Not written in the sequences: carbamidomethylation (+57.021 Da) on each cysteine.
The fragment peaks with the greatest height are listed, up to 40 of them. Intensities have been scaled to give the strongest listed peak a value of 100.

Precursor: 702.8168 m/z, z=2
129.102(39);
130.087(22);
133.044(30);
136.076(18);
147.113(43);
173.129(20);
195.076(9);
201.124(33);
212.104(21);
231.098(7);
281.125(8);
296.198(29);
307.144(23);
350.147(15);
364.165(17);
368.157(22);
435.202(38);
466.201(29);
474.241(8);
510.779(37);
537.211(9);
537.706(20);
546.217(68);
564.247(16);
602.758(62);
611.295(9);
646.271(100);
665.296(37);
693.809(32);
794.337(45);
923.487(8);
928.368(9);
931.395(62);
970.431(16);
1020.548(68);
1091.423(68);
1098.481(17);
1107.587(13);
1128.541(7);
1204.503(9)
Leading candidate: ISICHETEAGCK, probability 99%
Mods: only the fixed ones | Chemical formula: C56H93N17O21S2 | Monoisotopic mass: 1403.6173 Da | Precursor error: +1.2 ppm | Intensity explained: 83% | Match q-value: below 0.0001 | Stretches of unproven order: none
What each peak is: y1 147.11; y2 307.14; y3 364.17; y4 435.20; y5 564.25; y6 665.30; y7 794.34; y8 931.40; y8++ 466.20; y9 1091.42; y9++ 546.22; y10 1204.50; y10++ 602.76; y11++ 646.27; b2 201.12; b4 474.24; b5 611.30; b8 970.43; b10 1098.48; y1-H2O 129.10; y1-NH3 130.09; y9-H2O++ 537.21; y9-NH3++ 537.71; b3-H2O 296.20; a2 173.13; precursor-H2O++ 693.81; internal-ET 231.10; internal-HET-H2O 350.15; internal-HET 368.16; Imm-C(cam) 133.04

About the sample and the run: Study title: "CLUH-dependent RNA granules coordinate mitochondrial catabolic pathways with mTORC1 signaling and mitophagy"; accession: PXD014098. Source species: Mus musculus. The sample: material: primary hepatocytes; genotype: liver-specific Cluh knockout. Protease: trypsin. Tandem mass spectra were obtained on Q Exactive by means of HCD fragmentation.